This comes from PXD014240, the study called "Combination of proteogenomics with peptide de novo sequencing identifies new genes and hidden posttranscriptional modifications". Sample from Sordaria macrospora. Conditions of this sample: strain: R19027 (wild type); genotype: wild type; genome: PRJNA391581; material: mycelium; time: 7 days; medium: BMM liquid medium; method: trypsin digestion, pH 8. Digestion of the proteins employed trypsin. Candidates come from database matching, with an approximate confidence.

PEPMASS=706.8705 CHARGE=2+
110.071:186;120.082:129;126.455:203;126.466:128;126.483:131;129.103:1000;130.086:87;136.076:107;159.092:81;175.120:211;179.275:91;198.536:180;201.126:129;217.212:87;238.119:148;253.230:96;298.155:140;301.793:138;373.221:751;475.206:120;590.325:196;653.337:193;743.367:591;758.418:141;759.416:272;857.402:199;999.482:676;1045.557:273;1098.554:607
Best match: KWVAANPSADPTR
Confidence: 0.99
Other contenders: none close
Modifications: none
Calculated monoisotopic mass: 1411.7208 Da
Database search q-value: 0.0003
From protein: Threonine dehydratase (SMACR_07383, A0A8S8ZL54)
Position in protein: 402-414
Species: Sordaria macrospora
Observed mass: 1411.726 Da
Fragment assignments: {"159.092": "imm. W", "175.120": "y1", "298.155": "b2-NH3", "373.221": "y3", "653.337": "b6-NH3", "743.367": "y7", "857.402": "y8", "999.482": "y10", "1098.554": "y11"}